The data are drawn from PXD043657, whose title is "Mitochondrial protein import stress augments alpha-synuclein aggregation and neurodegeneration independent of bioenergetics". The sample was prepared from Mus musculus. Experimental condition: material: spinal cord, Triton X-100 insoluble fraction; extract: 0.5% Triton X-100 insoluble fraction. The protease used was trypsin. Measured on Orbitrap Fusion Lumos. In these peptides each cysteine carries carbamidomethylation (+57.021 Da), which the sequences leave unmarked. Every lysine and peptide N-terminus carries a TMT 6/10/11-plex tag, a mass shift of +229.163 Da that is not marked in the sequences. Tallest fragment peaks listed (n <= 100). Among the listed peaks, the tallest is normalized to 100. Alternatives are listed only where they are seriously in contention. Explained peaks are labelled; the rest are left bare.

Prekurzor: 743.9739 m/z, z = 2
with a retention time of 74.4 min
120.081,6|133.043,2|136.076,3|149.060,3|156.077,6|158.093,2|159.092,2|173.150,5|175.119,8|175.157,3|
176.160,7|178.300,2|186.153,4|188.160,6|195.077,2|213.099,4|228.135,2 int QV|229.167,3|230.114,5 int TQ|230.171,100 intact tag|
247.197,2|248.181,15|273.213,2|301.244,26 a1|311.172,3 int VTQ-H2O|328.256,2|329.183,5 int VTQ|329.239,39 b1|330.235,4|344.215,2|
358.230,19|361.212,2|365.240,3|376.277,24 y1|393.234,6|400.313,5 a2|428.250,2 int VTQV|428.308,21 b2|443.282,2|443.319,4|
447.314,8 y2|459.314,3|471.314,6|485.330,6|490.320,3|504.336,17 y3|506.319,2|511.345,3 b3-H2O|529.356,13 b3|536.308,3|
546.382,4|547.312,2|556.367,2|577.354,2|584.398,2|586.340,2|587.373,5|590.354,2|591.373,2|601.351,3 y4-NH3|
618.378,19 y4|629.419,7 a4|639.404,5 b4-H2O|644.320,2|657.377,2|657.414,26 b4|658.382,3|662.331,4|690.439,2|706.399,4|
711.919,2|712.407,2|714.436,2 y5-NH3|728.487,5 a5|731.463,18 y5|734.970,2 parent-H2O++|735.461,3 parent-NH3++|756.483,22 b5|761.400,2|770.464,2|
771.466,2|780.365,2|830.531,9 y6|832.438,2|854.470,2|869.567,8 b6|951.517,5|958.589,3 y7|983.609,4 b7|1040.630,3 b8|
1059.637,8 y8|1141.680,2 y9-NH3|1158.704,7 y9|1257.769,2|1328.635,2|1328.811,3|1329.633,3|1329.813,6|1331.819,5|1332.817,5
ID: VVTQVINGAK
Certainty: confident
Modifications: only the fixed ones
Calculated monoisotopic mass: 1485.9285 Da
Bond coverage: 9 of 9
Precursor neutral mass: 1485.933 Da